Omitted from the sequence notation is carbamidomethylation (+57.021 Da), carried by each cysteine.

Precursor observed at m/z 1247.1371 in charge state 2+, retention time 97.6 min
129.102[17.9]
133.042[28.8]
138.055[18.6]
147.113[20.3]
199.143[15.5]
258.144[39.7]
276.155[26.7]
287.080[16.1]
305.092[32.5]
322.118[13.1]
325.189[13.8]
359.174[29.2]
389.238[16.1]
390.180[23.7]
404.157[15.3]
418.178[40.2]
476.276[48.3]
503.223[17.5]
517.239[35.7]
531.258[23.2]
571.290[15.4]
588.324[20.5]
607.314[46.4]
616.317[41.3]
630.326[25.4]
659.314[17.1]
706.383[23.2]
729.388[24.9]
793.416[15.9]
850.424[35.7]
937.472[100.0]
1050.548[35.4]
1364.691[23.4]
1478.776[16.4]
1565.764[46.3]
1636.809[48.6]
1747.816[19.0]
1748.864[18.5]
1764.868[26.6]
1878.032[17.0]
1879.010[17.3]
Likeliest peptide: VVCSGLLQASNSNLISGSVMSIEK - firm
PTMs: only the fixed ones; Elemental formula: C104H181N29O37S2; Monoisotopic mass: 2492.2615 Da; Bond coverage: 19 of 23; Protein: Prenylcysteine oxidase 1 (Pcyox1, Q99ML5); Protein positions: 256-279; Species: Rattus norvegicus; Precursor neutral mass: 2492.260 Da
Fragment matches: y1-H2O (129.10) | immonium C(cam) (133.04) | y1 (147.11) | b2 (199.14) | y2-H2O (258.14) | y2 (276.16) | internal-CSG-H2O (287.08) | internal-CSG (305.09) | b3 (359.17) | y3 (389.24) | internal-VCSG (404.16) | internal-CSGL (418.18) | y4 (476.28) | b5 (503.22) | y5 (607.31) | b6 (616.32) | y12-H2O 2+ (630.33) | y6 (706.38) | b7 (729.39) | y7 (793.42) | y8 (850.42) | y9 (937.47) | y10 (1050.55) | y13 (1364.69) | y14 (1478.78) | y15 (1565.76) | y16 (1636.81) | y17 (1764.87)

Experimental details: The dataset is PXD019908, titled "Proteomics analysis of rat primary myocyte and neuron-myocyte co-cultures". The sample was obtained from Rattus norvegicus. Proteolysis: trypsin. Note that the instrument was Q Exactive.